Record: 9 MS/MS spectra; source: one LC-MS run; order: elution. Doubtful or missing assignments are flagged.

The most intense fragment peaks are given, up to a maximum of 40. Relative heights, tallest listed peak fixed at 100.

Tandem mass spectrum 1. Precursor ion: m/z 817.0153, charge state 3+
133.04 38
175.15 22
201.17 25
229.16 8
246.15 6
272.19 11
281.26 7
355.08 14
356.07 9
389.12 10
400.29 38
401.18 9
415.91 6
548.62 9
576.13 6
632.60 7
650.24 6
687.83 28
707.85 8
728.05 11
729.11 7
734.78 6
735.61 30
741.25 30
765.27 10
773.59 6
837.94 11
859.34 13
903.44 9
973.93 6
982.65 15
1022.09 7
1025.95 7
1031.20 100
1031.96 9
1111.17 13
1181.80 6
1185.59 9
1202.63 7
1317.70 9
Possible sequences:
1) DIC[Carbamidomethyl]PSAMGYHN[Deamidated]QGHDSYDPKR (high)
2) DIC[Carbamidomethyl]PSAMGYHNQ[Deamidated]GHDSYDPKR (very low)
Ion assignments for the first candidate: 175.15 = y1, 400.29 = y3, 765.27 = y6, 1202.63 = y10, 1317.70 = y11, 728.05 = y12^2+, 837.94 = y14^2+, 903.44 = y15^2+, 982.65 = y17^2+, 1031.20 = y18^2+, 687.83 = y18^3+, 1111.17 = y19^2+, 741.25 = y19^3+, 229.16 = b2, 389.12 = b3, 1185.59 = y10-NH3, 650.24 = y11-H2O^2+, 1022.09 = y18-H2O^2+, 707.85 = b13-H2O^2+, 201.17 = a2, 401.18 = y3 isotope

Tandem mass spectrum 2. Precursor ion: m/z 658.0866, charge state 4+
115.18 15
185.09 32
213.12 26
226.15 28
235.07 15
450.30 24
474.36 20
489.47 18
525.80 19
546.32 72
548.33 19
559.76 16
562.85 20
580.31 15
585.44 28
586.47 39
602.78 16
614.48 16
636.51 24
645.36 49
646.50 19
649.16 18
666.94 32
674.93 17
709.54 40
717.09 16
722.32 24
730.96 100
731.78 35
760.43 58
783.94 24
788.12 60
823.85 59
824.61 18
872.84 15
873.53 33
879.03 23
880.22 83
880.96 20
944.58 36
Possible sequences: unidentified

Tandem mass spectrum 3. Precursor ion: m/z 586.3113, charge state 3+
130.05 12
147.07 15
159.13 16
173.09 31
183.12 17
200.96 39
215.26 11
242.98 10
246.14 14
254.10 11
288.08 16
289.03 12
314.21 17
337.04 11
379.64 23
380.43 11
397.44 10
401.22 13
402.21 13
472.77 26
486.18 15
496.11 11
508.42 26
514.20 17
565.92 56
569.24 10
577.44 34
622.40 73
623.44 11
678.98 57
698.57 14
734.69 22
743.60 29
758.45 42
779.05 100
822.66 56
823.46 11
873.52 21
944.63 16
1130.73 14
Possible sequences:
1) LSAELLDAAN[Deamidated]NRGNAVK (high)
Ion assignments: 147.07 = y1, 246.14 = y2, 159.13 = y3^2+, 758.45 = y7, 379.64 = y7^2+, 873.52 = y8, 944.63 = y9, 472.77 = y9^2+, 508.42 = y10^2+, 1130.73 = y11, 565.92 = y11^2+, 622.40 = y12^2+, 678.98 = y13^2+, 743.60 = y14^2+, 779.05 = y15^2+, 822.66 = y16^2+, 200.96 = b2, 401.22 = b4, 514.20 = b5, 130.05 = y1-NH3, 183.12 = b2-H2O, 254.10 = b3-H2O, 173.09 = a2, 486.18 = a5, 496.11 = y14^3+ or b5-H2O

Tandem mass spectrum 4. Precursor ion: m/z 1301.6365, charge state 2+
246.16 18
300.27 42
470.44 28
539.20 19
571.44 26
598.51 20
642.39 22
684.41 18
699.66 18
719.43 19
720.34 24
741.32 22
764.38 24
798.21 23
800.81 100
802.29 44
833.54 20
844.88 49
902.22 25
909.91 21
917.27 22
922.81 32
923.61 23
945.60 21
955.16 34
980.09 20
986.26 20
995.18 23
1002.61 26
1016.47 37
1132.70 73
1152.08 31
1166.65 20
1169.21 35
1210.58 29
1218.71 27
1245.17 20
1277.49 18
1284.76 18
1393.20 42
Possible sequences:
1) IWNSLSVN[Deamidated]GHSDQVQHDLPAEVR (moderate)
2) IWNSLSVNGHSDQ[Deamidated]VQHDLPAEVR (very low)
3) IWN[Deamidated]SLSVNGHSDQVQHDLPAEVR (very low)
Ion assignments for the first candidate: 571.44 = y5, 844.88 = y15^2+, 902.22 = y16^2+, 995.18 = y18^2+, 1152.08 = y21^2+, 1245.17 = y22^2+, 300.27 = b2, 800.81 = b7, 1016.47 = b18^2+, 986.26 = y18-H2O^2+, 684.41 = y6 or b6-NH3

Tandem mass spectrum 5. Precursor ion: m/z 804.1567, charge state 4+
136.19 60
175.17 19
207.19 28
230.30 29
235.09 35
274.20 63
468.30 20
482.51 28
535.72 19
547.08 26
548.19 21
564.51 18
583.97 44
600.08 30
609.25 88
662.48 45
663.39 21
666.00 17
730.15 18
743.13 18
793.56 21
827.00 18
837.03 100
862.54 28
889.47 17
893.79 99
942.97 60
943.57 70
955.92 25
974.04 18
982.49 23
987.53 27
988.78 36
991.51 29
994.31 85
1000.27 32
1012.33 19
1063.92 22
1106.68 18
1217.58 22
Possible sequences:
1) YAN[Deamidated]GRPVEVTQIVLSTQHLDESLDSADVR (low)
2) YANGR[Deamidated]PVEVTQIVLSTQHLDESLDSADVR (very low)
Ion assignments for the first candidate: 175.17 = y1, 274.20 = y2, 547.08 = y5, 662.48 = y6, 862.54 = y8, 991.51 = y9, 1106.68 = y10, 793.56 = y14^2+, 837.03 = y15^2+, 893.79 = y16^2+, 942.97 = y17^2+, 1063.92 = y19^2+, 955.92 = y26^3+, 994.31 = y27^3+, 235.09 = b2, 987.53 = b9, 609.25 = b11^2+, 207.19 = a2, 743.13 = y13^2+ or y20^3+, 136.19 = Imm-Y, 663.39 = y6 isotope

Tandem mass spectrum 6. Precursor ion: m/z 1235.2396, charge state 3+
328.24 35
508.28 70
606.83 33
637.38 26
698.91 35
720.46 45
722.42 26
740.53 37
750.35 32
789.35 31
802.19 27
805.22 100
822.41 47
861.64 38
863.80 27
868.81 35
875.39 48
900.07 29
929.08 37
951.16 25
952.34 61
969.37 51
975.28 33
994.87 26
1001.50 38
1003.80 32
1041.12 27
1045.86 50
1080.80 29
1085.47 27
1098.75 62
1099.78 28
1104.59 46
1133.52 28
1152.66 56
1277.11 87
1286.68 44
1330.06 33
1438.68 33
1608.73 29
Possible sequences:
1) VIDGFM[Oxidation]AQTGDPTGTGSGGSELPDLNAEFNAEPHVR via the M+1 peak (high)
Ion assignments: 508.28 = y4, 637.38 = y5, 822.41 = y7, 969.37 = y8, 698.91 = y12^2+, 1608.73 = y14, 861.64 = y15^2+, 1098.75 = y21^2+, 328.24 = b3, 750.35 = b7, 1133.52 = b11-H2O, 722.42 = a7

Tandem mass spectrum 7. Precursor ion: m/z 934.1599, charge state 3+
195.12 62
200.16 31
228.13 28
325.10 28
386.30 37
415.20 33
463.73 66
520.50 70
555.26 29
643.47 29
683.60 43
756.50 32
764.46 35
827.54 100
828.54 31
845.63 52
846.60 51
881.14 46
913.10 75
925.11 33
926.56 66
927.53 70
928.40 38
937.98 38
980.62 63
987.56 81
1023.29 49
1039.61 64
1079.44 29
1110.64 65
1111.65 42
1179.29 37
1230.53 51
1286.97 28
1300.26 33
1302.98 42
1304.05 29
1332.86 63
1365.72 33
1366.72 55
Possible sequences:
1) HGFTSLLAVIAPN[Deamidated]LPC[Carbamidomethyl]KPNTLM[Oxidation]FNK (low)
2) HGFTSLLAVIAPNLPC[Carbamidomethyl]KPNTLM[Oxidation]FNK via the M+1 peak (very low)
3) HGFTSLLAVIAPNLPC[Carbamidomethyl]KPN[Deamidated]TLM[Oxidation]FNK (very low)
4) HGFTSLLAVIAPNLPC[Carbamidomethyl]KPNTLM[Oxidation]FN[Deamidated]K (very low)
Ion assignments for the first candidate: 555.26 = y4, 980.62 = y8, 1365.72 = y11, 683.60 = y11^2+, 937.98 = y16^2+, 987.56 = y17^2+, 1023.29 = y18^2+, 1079.44 = y19^2+, 1230.53 = y22^2+, 195.12 = b2, 643.47 = b6, 756.50 = b7, 827.54 = b8, 926.56 = b9, 463.73 = b9^2+, 1039.61 = b10, 520.50 = b10^2+, 1110.64 = b11, 325.10 = b3-NH3, 828.54 = b8 isotope, 1111.65 = b11 isotope

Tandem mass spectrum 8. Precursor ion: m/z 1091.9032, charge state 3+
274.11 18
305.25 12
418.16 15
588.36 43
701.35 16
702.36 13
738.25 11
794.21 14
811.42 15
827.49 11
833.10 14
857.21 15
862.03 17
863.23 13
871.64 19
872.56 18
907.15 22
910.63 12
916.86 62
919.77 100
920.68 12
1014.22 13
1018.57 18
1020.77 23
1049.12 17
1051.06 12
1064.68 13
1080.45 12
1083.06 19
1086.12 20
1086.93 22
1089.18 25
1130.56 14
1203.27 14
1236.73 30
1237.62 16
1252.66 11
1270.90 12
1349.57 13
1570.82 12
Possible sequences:
1) LTVDAVKEREEWELLNNSQFGLLGEVAGR via the M+1 peak (low)
Ion assignments: 588.36 = y6, 701.35 = y7, 871.64 = y9, 1018.57 = y10, 1270.90 = b11, 1020.77 = b17^2+, 1252.66 = b11-H2O

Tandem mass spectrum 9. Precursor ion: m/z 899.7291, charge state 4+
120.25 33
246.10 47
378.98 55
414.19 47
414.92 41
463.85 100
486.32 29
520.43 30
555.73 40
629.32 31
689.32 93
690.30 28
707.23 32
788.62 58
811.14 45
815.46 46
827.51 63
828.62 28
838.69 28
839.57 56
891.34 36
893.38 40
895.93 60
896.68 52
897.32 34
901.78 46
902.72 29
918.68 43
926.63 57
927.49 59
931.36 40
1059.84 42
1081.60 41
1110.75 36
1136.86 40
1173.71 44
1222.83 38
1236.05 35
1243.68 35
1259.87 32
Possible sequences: no reliable match

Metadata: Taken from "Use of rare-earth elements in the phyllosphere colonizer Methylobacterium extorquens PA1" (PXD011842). Organism(s): Methylorubrum extorquens PA1. Digest: trypsin. Which instrument and fragmentation? Orbitrap Fusion and HCD. The fragment scans are low resolution (about ±0.5 m/z).